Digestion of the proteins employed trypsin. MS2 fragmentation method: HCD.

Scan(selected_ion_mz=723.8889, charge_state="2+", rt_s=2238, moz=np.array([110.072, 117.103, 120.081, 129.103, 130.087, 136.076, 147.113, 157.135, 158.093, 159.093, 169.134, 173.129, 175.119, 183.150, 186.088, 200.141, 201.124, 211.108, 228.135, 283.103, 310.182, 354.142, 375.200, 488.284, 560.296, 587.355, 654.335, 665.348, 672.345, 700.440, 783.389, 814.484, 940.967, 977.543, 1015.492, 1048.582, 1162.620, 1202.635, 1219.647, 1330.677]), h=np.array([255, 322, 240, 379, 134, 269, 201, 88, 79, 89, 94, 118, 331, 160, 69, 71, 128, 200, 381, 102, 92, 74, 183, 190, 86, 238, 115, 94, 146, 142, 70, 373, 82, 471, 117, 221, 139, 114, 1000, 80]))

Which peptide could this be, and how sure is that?
1. VQGNAYNIVIAER: 99%

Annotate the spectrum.
1219.65 is y(11), 977.54 is y(8), 228.14 is b(2), 814.48 is y(7), 175.12 is y(1), 136.08 is Imm-Y, 587.36 is y(5), 1048.58 is y(9), 211.11 is b(2)-NH3, 488.28 is y(4), 375.20 is y(3), 700.44 is y(6), 1162.62 is y(10), 665.35 is y(12)-H2O²⁺, 1330.68 is y(12)-NH3, 158.09 is y(1)-NH3, 200.14 is a(2), 186.09 is QG internal

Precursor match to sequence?
Theory gives m/z 723.8886; the error is then +0.4 ppm.

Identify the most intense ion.
Ion y(11) is the peak at m/z 1219.647: the last 11 residues (GNAYNIVIAER), charge 1+.

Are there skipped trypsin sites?
Zero missed sites.

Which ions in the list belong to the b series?
b2.